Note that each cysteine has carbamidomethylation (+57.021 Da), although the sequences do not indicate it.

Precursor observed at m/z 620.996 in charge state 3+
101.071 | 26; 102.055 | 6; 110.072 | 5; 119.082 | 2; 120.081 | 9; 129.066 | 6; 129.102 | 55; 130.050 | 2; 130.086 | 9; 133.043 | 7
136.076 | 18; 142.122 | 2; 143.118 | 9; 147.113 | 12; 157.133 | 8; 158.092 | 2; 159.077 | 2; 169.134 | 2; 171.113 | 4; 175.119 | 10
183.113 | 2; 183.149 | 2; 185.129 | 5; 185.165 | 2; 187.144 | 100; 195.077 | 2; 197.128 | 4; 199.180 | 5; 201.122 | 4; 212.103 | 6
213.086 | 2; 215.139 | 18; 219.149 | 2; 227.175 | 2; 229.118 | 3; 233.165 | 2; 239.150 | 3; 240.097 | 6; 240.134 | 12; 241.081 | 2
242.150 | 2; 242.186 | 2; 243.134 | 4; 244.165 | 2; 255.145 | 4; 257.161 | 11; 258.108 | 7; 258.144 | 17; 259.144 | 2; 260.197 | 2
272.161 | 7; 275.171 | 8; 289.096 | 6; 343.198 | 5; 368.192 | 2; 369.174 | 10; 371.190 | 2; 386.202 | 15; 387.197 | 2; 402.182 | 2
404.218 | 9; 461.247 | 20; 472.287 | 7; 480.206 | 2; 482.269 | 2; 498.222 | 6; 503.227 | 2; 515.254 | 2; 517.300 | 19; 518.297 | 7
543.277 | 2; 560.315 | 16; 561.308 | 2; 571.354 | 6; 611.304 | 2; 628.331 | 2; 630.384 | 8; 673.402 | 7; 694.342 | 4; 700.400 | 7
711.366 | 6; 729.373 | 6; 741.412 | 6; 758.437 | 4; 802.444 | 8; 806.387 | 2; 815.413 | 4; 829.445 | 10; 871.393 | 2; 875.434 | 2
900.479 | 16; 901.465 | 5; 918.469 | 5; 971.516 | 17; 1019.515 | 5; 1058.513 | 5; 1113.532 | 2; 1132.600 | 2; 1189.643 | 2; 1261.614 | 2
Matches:
1. TLQEKELTCQILEQK, probability 0.99
Molecular formula: C79H137N21O28S | Calculated mass: 1859.9663 Da | Matched intensity: 51% | Backbone bonds with an ion: 11 of 14 | Protein's organism: Homo sapiens | Neutral mass: 1859.966 Da
Ions assigned: 147.113 is y1; 275.171 is y2; 404.218 is y3; 517.300 is y4; 630.384 is y5; 758.437 is y6; 918.469 is y7; 1019.515 is y8; 1132.600 is y9; 215.139 is b2; 343.198 is b3; 729.373 is b6; 129.102 is y1-H2O; 130.086 is y1-NH3; 257.161 is y2-H2O; 258.144 is y2-NH3; 386.202 is y3-H2O; 741.412 is y6-NH3; 815.413 is y13-NH3++; 197.128 is b2-H2O; 711.366 is b6-H2O; 543.277 is b9-H2O++; 187.144 is a2; 371.190 is LQE internal; 402.182 is CQI internal; 503.227 is LTCQ internal; 101.071 is Imm-Q; 102.055 is Imm-E; 133.043 is Imm-C(cam)

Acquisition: organism=Homo sapiens. Conditions of this sample: strain: ZR-75-1; material: cultured breast cancer cells; health: breast carcinoma cell line; method: label-free LC-MS/MS, Q Exactive. Protease used: trypsin. These are HCD spectra.